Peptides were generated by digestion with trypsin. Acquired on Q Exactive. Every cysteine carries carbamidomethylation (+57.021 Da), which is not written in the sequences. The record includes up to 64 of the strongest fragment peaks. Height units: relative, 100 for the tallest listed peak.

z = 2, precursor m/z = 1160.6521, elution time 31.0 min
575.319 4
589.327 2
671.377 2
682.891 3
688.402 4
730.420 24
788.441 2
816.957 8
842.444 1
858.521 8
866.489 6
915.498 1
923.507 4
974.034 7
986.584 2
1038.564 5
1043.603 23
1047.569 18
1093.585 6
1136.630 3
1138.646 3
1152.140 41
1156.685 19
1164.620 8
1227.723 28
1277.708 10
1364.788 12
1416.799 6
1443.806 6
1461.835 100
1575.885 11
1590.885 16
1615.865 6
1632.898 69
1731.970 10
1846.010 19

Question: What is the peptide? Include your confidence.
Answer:
  IIFTNVGNPHALGQKPLTFPR | secure, 99%

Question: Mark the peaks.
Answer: 589.327 (b5), 671.377 (b6-NH3), 682.891 (y12^2), 688.402 (b6), 730.420 (y6), 788.441 (y14^2), 816.957 (y15^2), 842.444 (b8-NH3), 858.521 (y7), 866.489 (y16^2), 923.507 (y17^2), 974.034 (y18^2), 986.584 (y8), 1038.564 (y19-H2O^2), 1043.603 (y9), 1047.569 (y19^2), 1093.585 (b10), 1136.630 (a11), 1152.140 (prec-NH3^2), 1156.685 (y10), 1164.620 (b11), 1227.723 (y11), 1277.708 (b12), 1364.788 (y12), 1443.806 (y13-H2O), 1461.835 (y13), 1575.885 (y14), 1590.885 (b15), 1615.865 (y15-NH3), 1632.898 (y15), 1731.970 (y16), 1846.010 (y17)

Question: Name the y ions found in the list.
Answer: y6, y7, y8, y9, y10, y11, y12, y13, y14, y15, y16, y17, y18 and y19.

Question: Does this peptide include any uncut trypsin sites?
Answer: Count: 0.

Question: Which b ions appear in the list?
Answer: b5, b6, b10, b11, b12 and b15.